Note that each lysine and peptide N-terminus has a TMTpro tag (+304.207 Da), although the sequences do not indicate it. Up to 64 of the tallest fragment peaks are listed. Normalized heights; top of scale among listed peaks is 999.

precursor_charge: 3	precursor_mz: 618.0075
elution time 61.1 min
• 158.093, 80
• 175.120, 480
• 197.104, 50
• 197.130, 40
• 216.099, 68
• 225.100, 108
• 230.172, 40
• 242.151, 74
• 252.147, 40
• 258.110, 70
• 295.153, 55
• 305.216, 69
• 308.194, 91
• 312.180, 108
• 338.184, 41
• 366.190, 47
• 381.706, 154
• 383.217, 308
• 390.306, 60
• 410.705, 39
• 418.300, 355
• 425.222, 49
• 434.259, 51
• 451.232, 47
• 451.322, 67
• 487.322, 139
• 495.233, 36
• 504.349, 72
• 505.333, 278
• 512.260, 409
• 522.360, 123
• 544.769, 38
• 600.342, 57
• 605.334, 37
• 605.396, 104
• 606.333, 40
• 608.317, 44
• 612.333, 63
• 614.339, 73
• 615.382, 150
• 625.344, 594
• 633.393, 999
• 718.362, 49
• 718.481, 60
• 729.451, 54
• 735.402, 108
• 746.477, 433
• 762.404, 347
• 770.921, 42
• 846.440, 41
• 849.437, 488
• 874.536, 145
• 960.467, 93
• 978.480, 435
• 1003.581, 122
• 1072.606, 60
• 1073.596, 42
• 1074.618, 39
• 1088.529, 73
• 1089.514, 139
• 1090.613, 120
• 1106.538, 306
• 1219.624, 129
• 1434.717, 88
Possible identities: {"LSQLQESHLEAHR": "99%"}
Molecular formula: C73[13C]7H131N23[15N]2O25; Calculated mass: 1850.9923 Da; Precursor error: +4.5 ppm; Matched intensity: 91%; Bond coverage: 12 of 12; Source protein: Epidermal growth factor receptor substrate 15-like 1 (Eps15l1, Q60902); Organism: Mus musculus; Precursor neutral mass: 1851.001 Da; Order not fixed by the main ion series: none
Assigned peaks: b3 = 633.393, y5 = 625.344, y7 = 849.437, y1 = 175.120, y8 = 978.480, b4 = 746.477, y4 = 512.260, b1 = 418.300, y6 = 762.404, y3 = 383.217, y9 = 1106.538, b2 = 505.333, y6²⁺ = 381.706, b3-H2O = 615.382, b5 = 874.536, b2-H2O = 487.322, y9-NH3 = 1089.514, y10 = 1219.624, b6 = 1003.581, b7 = 1090.613, internal-SH = 225.100, y2 = 312.180, b10²⁺ = 735.402, a3 = 605.396, y8-H2O = 960.467, y12 = 1434.717, y1-NH3 = 158.093, internal-QL = 242.151, b8²⁺ = 614.339, y9-H2O = 1088.529, internal-QE = 258.110, whole tag = 305.216, internal-SQ = 216.099, p-NH3³⁺ = 612.333, b7-H2O = 1072.606, a4 = 718.481, a1 = 390.306, y2-NH3 = 295.153, b4-NH3 = 729.451, internal-SH-CO = 197.104, y7²⁺ = 425.222, y3-NH3 = 366.190, internal-HLEA = 451.232, y5-NH3 = 608.317, b11²⁺ = 770.921, internal-SHL = 338.184, y9-H2O²⁺ = 544.769, b8-H2O²⁺ = 605.334, y4-NH3 = 495.233

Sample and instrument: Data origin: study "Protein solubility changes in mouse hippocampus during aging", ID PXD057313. The analysed material came from Mus musculus. The sample: run type: fraction series; material: hippocampus; fraction: 40. Protein digestion was performed with trypsin. Acquisition details: instrument Orbitrap Exploris 480, fragmentation HCD.